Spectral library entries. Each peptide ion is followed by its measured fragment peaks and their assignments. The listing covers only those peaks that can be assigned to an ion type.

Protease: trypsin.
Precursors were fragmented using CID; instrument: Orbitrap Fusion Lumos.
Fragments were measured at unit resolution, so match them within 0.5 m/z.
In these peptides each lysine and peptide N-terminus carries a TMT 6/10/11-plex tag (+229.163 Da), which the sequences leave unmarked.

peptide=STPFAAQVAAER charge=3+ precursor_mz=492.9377
304.33	42	y2
337.21	69	y6^2+
357.21	24	y3-H2O
367.28	135	b5^2+
372.89	38	y7^2+
375.22	182	y3
402.79	616	b6^2+
408.32	41	y8^2+
446.29	436	y4
447.11	35	y4 M+1
466.87	156	b7^2+
515.41	33	b3
516.48	999	b8^2+
545.43	281	y5
551.91	561	b9^2+
587.34	124	b10^2+
673.41	104	y6
733.42	134	b5
804.43	40	b6
932.54	33	b7
Probability correct: 0.99